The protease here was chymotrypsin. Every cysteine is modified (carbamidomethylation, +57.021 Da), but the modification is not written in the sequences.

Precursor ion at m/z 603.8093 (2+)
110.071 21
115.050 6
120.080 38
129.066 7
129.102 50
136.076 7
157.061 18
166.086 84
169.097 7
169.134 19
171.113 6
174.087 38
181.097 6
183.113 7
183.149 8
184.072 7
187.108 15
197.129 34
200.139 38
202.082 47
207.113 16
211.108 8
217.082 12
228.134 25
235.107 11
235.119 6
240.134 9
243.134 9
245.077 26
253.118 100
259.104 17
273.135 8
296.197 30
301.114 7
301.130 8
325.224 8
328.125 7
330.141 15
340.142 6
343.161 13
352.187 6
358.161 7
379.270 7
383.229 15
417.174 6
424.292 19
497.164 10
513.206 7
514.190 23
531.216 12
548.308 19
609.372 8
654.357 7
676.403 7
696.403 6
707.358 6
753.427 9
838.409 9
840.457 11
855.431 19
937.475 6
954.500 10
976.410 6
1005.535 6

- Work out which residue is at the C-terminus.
  Phenylalanine (F)

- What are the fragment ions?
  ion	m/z
y2	253.12
y1	166.09
b2	202.08
internal AK	200.14
a2	174.09
immonium F	120.08
internal PV	197.13
internal PVV	296.20
b6-NH3	514.19
internal KPVV	424.29
internal PV-CO	169.13
b9	855.43
y5	548.31
b3	259.10
internal GSNA	330.14
internal VS	187.11
internal PVVS	383.23
b6	531.22
y2-H2O	235.11
b10	954.50
b9-NH3	838.41
internal KPV	325.22
y6	676.40
internal VS-H2O	169.10
b4-H2O	328.13
b6-H2O	513.21
b2-H2O	184.07
y10	1005.54
y3	352.19
b10-NH3	937.48

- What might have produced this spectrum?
  NSGSNAKPVVSF
Estimated probability: 0.99
Alternatives: none close

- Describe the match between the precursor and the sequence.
  We calculate m/z 603.8093, so the error is 0.0 ppm.

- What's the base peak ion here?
  The signal at m/z 253.118 is annotated y2: the last 2 residues (SF), charge 1+.

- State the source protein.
  Succinate--CoA ligase [ADP/GDP-forming] subunit alpha, mitochondrial (sucl-2, O02642), residues 253 to 264.